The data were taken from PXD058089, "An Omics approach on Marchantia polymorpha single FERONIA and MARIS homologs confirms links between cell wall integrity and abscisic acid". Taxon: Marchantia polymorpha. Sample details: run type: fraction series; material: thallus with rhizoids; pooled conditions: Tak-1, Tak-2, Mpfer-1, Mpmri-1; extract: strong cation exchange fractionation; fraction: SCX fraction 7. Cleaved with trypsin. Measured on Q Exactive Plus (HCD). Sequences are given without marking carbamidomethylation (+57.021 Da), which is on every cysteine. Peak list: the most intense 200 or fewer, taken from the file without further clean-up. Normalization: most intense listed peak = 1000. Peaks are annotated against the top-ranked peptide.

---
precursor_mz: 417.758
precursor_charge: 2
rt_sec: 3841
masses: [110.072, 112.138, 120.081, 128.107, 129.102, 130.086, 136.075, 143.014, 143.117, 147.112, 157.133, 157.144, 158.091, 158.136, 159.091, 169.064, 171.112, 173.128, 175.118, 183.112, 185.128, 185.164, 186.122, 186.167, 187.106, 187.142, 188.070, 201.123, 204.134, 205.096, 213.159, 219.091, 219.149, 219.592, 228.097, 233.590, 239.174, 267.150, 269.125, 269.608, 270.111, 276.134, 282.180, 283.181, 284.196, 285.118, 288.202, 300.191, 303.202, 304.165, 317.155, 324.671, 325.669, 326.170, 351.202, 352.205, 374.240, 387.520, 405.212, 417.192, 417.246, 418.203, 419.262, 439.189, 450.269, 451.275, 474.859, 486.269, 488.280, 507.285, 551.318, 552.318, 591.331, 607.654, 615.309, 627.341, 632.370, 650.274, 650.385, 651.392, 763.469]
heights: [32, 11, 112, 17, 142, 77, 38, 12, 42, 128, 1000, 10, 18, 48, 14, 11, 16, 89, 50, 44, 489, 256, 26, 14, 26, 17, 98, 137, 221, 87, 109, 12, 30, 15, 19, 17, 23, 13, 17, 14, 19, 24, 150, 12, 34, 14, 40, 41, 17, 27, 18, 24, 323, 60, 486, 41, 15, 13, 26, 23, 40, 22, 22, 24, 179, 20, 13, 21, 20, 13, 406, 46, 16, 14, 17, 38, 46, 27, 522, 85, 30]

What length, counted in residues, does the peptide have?
8 amino acid residues.

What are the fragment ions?
| m/z | ion |
|---|---|
| 147.112 | y1 |
| 204.134 | y2 |
| 351.202 | y3 |
| 450.269 | y4 |
| 551.318 | y5 |
| 650.385 | y6 |
| 763.469 | y7 |
| 185.128 | b2 |
| 284.196 | b3 |
| 129.102 | y1-18 |
| 130.086 | y1-17 |
| 186.122 | y2-18 |
| 187.106 | y2-17 |
| 632.370 | y6-18 |
| 157.133 | a2 |
| 173.128 | int VT-28 |
| 183.112 | int VT-18 |
| 185.164 | int LV-28 |
| 201.123 | int VT |
| 205.096 | int FG |
| 213.159 | int LV |
| 282.180 | int VTV-18 |
| 300.191 | int VTV |
| 304.165 | int VFG |
| 405.212 | int TVFG |
| 120.081 | immonium F |
| 158.136 | a2 M+1 |
| 186.167 | int LV-28 M+1 |
| 283.181 | int VTV-18 M+1 |
| 352.205 | y3 M+1 |
| 451.275 | y4 M+1 |
| 552.318 | y5 M+1 |
| 651.392 | y6 M+1 |

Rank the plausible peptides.
ALVTVFGK
Certainty: very high
Close rivals: none

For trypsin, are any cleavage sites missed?
None.